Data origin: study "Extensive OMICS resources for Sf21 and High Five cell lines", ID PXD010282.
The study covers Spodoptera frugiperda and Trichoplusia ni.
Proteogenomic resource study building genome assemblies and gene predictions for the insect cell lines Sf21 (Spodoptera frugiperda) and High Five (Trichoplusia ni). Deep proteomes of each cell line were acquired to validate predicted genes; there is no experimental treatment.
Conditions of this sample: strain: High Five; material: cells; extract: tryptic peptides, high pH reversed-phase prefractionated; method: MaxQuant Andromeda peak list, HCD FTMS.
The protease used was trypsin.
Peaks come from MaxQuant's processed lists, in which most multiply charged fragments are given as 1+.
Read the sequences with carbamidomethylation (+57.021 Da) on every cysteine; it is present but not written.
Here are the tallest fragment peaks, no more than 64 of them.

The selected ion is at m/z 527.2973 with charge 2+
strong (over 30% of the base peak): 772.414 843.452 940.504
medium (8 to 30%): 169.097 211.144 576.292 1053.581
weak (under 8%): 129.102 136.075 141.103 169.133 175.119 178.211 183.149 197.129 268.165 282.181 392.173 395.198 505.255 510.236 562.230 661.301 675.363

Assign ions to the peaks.
y1 = 175.119, y3 = 392.173, y4 = 505.255, y5 = 576.292, y6 = 675.363, y7 = 772.414, y8 = 843.452, y9 = 940.504, b2 = 211.144, b3 = 282.181, a2 = 183.149, p = 1053.581, PA-CO internal = 141.103, PA internal = 169.097, PV-CO internal = 169.133, PV internal = 197.129, APV internal = 268.165

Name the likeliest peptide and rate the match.
IPAPVALGCR
Confidence: confident, 99%